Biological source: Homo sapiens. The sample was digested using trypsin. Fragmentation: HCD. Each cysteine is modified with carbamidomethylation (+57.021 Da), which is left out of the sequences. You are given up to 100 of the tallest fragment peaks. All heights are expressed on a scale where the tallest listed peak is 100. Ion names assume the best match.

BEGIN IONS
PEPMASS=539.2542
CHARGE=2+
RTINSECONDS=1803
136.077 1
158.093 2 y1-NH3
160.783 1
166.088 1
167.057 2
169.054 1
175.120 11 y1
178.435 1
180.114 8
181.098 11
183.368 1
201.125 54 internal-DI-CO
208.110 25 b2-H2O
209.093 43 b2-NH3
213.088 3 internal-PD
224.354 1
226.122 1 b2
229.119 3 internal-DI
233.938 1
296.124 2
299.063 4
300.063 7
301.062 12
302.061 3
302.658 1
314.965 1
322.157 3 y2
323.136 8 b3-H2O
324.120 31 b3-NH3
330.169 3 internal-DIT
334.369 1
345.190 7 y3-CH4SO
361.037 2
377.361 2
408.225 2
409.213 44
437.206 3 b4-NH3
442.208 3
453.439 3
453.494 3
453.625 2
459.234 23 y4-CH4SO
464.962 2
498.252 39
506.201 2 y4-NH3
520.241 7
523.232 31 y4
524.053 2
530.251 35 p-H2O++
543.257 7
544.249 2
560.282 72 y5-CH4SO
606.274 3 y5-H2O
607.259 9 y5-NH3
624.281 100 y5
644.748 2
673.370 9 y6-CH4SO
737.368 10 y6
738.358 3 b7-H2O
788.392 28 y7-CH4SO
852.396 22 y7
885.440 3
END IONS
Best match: QPDITNSM[Oxidation]R [confident, 99%]
Modifications: oxidation on M8; Molecular formula: C42H72N14O17S; Calculated monoisotopic mass: 1076.4921 Da; Mass error: +1.7 ppm; Explained intensity: 75%; Bond coverage: 6 of 8; Organism: Homo sapiens; Observed mass: 1076.494 Da